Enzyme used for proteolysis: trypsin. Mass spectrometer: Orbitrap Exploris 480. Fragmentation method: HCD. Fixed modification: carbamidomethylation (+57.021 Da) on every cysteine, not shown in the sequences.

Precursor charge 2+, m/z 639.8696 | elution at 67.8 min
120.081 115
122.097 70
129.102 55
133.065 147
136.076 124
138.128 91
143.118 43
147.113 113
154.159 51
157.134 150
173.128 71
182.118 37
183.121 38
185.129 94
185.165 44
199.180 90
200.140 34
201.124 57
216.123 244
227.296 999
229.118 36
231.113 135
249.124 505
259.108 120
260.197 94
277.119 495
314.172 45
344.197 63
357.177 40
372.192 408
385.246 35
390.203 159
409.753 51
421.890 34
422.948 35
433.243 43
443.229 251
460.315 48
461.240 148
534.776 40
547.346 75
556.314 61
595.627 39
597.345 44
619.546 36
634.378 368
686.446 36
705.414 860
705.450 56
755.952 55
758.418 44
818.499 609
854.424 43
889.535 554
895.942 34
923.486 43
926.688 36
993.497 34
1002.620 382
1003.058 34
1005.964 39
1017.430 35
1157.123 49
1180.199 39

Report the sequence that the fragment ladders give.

At charge 2+, a precursor m/z of 639.8696 gives a neutral mass of 1277.725 Da.

Reading from the C-terminal end, the y series starts at water plus a proton (19.018):
y1 147.113: +128.095 = K
y2 260.197: +113.084 = L/I
y4 460.315: +200.118 = a gap that could be L/I + S, or T + V
y5 547.346: +87.031 = S
y6 634.378: +87.032 = S
y7 705.414: +71.036 = A
y8 818.499: +113.085 = L/I
y9 889.535: +71.036 = A
y10 1002.620: +113.085 = L/I
MH+ - last y ion: 276.11 = a gap that could be E + F

b series, read from the N-terminus, beginning at a proton (1.007):
b2 277.119: +276.112 = a gap that could be E + F
b3 390.203: +113.084 = L/I
b4 461.240: +71.037 = A

Sequence with mass gaps: {276.112}LALASS{200.118}LK. L stands for leucine or isoleucine, which have the same mass.

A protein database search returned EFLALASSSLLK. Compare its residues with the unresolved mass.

276.112 = EF (calculated 276.111)
200.118 = SL (calculated 200.116)
Total: 1277.723 Da calculated, 1277.725 Da from the precursor.

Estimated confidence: 0.99
Matched peaks: 120.081 (F immonium), 129.102 (y1-H2O), 147.113 (y1), 157.134 (internal LA-CO), 173.128 (internal SL-CO), 185.129 (internal LA), 201.124 (internal SL), 249.124 (a2), 259.108 (b2-H2O), 260.197 (y2), 277.119 (b2), 372.192 (b3-H2O), 390.203 (b3), 409.753 (y8++), 433.243 (a4), 443.229 (b4-H2O), 460.315 (y4), 461.240 (b4), 547.346 (y5), 556.314 (b5-H2O), 634.378 (y6), 705.414 (y7), 818.499 (y8), 889.535 (y9), 1002.620 (y10)